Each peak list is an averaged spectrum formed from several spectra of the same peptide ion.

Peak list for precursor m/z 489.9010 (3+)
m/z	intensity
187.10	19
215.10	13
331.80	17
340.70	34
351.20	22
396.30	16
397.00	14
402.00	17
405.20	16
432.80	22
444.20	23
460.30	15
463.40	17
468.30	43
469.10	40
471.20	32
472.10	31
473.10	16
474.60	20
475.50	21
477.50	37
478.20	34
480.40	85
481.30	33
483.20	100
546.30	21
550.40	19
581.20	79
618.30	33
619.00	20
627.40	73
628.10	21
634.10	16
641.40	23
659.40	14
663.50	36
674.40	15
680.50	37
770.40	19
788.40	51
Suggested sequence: TISDELEVTEGM[Oxidation]K
Probability: 99%
PTMs: oxidation on M12 | Monoisotopic mass: 1466.6810 Da | Matched intensity: 48% | Cleavages seen: 7 of 12 | Source protein: Heat shock protein 60, mitochondrial (hsp60, Q09864) | Residues: 213-225 | Protein's organism: Schizosaccharomyces pombe | Order taken from the database: T1-I2, S3-E5, G11-K13
Fragment annotation: 480.40 -> y4; 581.20 -> y5; 627.40 -> y11++; 788.40 -> b7; 680.50 -> y6; 340.70 -> y6++; 481.30 -> y4 isotope; 444.20 -> b8++; 641.40 -> b6-H2O; 351.20 -> y3; 546.30 -> b5; 187.10 -> a2; 770.40 -> b7-H2O; 550.40 -> b10-H2O++; 405.20 -> y7++; 659.40 -> b6; 215.10 -> b2

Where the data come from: Sample source (organism): Schizosaccharomyces pombe. Fragmentation by CID. The fragment scans are low resolution (about ±0.5 m/z).